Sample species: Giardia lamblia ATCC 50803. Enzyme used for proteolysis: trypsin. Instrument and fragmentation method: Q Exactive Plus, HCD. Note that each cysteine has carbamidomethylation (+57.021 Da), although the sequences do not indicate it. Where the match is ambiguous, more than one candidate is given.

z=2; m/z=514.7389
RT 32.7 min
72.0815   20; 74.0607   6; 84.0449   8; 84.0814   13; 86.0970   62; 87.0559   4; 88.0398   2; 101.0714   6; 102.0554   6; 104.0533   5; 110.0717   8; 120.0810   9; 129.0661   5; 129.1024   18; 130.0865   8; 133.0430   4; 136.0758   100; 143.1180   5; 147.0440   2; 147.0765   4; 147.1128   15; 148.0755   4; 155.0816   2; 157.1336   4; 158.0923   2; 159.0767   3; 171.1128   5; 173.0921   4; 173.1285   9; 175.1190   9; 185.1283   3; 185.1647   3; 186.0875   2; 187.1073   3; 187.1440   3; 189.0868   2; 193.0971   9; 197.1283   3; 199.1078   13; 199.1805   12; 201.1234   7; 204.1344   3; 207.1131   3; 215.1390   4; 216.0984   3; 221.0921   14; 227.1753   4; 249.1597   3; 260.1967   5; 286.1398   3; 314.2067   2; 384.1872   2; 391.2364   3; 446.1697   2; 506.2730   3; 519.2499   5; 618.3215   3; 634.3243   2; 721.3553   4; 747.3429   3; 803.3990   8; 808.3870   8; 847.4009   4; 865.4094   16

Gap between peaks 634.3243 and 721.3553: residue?
Measured gap 87.0310 versus residue mass 87.0320: a match to serine (S).

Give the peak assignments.
mz,ion
147.1128,y1
260.1967,y2
391.2364,y3
634.3243,y5
721.3553,y6
808.3870,y7
865.4094,y8
221.0921,b2
129.1024,y1-H2O
130.0865,y1-NH3
847.4009,y8-H2O
193.0971,a2
216.0984,internal SQ
84.0449,imm Q-NH3
84.0814,imm K-NH3
86.0970,imm L/I
88.0398,imm D
101.0714,imm Q
104.0533,imm M
136.0758,imm Y

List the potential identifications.
- YGSSQDMLK: firm

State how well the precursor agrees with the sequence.
The calculated m/z is 514.7395, so the error is -1.2 ppm.